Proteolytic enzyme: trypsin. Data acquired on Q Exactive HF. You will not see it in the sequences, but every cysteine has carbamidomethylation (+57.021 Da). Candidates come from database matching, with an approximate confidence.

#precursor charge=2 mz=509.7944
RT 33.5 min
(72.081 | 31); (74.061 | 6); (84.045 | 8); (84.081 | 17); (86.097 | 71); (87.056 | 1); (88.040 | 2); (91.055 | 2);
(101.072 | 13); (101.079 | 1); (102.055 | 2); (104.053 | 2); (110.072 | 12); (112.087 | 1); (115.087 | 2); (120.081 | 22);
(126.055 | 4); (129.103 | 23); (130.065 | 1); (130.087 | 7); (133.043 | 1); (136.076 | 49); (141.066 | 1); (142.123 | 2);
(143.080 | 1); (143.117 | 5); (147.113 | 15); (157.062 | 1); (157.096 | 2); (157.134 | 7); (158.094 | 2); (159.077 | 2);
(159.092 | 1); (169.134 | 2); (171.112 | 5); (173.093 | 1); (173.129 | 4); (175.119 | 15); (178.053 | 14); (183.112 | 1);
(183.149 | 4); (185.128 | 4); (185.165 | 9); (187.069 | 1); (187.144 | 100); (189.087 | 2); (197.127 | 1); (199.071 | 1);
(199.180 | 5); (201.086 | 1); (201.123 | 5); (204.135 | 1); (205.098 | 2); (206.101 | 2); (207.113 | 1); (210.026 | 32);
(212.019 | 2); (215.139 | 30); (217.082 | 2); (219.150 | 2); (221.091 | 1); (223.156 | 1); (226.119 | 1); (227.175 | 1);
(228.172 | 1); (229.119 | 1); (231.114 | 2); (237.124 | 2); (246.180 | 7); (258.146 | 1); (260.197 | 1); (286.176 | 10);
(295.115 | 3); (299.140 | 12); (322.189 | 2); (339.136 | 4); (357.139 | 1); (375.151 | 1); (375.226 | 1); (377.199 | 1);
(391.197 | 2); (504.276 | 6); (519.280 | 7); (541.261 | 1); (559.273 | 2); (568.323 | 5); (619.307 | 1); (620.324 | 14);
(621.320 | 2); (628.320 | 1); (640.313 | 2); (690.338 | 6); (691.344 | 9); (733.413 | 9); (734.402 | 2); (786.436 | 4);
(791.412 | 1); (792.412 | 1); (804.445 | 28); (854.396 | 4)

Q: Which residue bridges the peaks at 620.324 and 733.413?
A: The spacing of 113.089 matches leucine or isoleucine (L/I), whose residue mass is 113.084.

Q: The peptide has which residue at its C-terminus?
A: K, that is, lysine.

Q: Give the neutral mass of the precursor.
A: 1017.574 Da, which is the difference m/z − 1.00728 multiplied by 2.

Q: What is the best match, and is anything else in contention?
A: TIALTGSEVK (prob. 0.99)

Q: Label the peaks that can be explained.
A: 72.081 imm. V, 74.061 a1, 84.045 imm. E-H2O, 84.081 imm. K-NH3, 86.097 imm. L/I, 102.055 imm. E, 129.103 y1-H2O, 130.087 y1-NH3, 141.066 int(TG-H2O), 147.113 y1, 157.134 int(IA-CO), 159.077 int(TG), 185.128 int(IA), 187.144 a2, 189.087 int(SE-CO), 197.127 b2-H2O, 199.071 int(SE-H2O), 201.123 int(EV-CO), 215.139 b2, 217.082 int(SE), 228.172 y2-H2O, 229.119 int(EV), 246.180 y2, 286.176 b3, 375.151 int(TGSE), 375.226 y3, 519.280 y5, 620.324 y6, 733.413 y7, 786.436 y8-H2O, 804.445 y8

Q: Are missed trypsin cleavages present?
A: No site was missed.

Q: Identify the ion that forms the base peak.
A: m/z 187.144 is due to a2, that is, the first 2 residues (TI), charge 1+, minus CO.

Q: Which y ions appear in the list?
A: y1, y2, y3, y5, y6, y7 and y8.